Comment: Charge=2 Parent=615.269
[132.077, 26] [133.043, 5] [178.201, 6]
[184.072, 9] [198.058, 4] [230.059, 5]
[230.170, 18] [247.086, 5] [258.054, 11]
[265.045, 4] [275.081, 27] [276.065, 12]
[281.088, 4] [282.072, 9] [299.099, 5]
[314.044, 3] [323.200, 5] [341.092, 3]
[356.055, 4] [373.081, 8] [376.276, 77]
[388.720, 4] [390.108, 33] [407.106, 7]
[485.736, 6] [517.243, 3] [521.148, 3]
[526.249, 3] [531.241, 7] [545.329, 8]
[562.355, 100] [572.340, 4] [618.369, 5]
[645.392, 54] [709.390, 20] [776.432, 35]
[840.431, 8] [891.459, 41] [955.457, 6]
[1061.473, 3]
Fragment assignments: {"y1+ +K(+229.16)": 376.276, "y2+ +W": 562.355, "y3+ +M(+15.99)": 709.390, "y4+ +M": 840.431, "y5+ +D": 955.457, "b2+ +NC(+57.02)": 275.081, "b3+ +D": 390.108, "b4+ +M": 521.148, "y2-NH3+": 545.329, "y3-CH4SO+": 645.392, "y4-CH4SO+": 776.432, "y5-CH4SO+": 891.459, "b2-NH3+": 258.054, "b3-NH3+": 373.081, "a2+": 247.086, "internal-C(+57.02)D": 276.065, "internal-C(+57.02)DM": 407.106, "immonium C(cam)": 133.043, "intact tag": 230.170}
Best candidate: NC(+57.02)DMM(+15.99)WK(+229.16) (very high)
Mods: carbamidomethylation on C2, oxidation on M5 and a TMT 6/10/11-plex tag on K7
Calculated monoisotopic mass: 1228.5242 Da
Share of listed intensity explained: 80%
Cleavages seen: 5 of 6
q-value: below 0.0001
Source protein: Dihydropteridine reductase (Qdpr, Q8BVI4)
Position in protein: 100-106
Organism: Mus musculus
Neutral mass: 1228.523 Da
Residues whose order the peaks leave open: N1-C2

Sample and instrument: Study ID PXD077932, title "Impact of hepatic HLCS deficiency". Taxonomy: Mus musculus. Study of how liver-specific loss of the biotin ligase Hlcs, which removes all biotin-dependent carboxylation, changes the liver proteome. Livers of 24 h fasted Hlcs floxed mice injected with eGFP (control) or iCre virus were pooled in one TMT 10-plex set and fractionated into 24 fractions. Conditions of this sample: run type: fraction series; material: liver; genotype: Hlcs floxed; time: 24 h fasted; tmt mix: eGFP-injected control and iCre-injected Hlcs liver knockout; fraction: 20. Enzyme: trypsin. Peptides were fragmented with HCD and the spectra were recorded on Orbitrap Fusion Lumos.